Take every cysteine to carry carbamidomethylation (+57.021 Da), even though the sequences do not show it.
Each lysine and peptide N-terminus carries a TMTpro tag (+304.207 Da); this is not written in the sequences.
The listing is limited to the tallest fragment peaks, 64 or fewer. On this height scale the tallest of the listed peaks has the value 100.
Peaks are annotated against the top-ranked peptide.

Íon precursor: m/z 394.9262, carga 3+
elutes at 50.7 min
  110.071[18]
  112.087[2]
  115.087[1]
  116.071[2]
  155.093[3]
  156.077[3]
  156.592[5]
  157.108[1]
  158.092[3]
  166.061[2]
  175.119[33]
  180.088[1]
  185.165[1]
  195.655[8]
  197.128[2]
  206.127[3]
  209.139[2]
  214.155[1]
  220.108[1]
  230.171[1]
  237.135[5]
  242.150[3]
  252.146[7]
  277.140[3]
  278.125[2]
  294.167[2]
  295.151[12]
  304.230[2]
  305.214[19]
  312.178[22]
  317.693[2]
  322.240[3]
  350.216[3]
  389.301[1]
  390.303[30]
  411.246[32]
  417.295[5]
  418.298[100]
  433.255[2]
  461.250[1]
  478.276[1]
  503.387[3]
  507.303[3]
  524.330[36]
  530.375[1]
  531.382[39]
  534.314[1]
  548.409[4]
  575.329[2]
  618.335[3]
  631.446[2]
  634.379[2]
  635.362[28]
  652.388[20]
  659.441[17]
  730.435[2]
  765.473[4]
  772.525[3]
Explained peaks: [(175.119, "y1+"), (312.178, "y2+"), (156.592, "y2++"), (411.246, "y3+"), (206.127, "y3++"), (524.330, "y4+"), (652.388, "y5+"), (765.473, "y6+"), (418.298, "b1+"), (531.382, "b2+"), (659.441, "b3+"), (772.525, "b4+"), (157.108, "y1-H2O+"), (158.092, "y1-NH3+"), (294.167, "y2-H2O+"), (295.151, "y2-NH3+"), (507.303, "y4-NH3+"), (635.362, "y5-NH3+"), (390.303, "a1+"), (503.387, "a2+"), (631.446, "a3+"), (209.139, "int(VH-CO)"), (214.155, "int(IQ-CO)"), (237.135, "int(VH)"), (242.150, "int(IQ)"), (350.216, "int(LVH)"), (478.276, "int(QLVH)"), (110.071, "immonium H"), (112.087, "immonium R-NH3"), (305.214, "intact tag")]
Candidates, best first:
#1 IIQLVHR	confident, 99%
PTMs: only the fixed ones
Calculated monoisotopic mass: 1181.7569 Da
Explained intensity: 87%
Protein: Diphosphomevalonate decarboxylase (Mvd, Q62967)
Protein positions: 285-291

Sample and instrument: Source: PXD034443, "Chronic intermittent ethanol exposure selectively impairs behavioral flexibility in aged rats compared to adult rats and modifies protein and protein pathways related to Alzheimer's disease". Organism(s): Rattus norvegicus. Proteins were subjected to digestion with trypsin. Mass spectrometer: Q Exactive HF.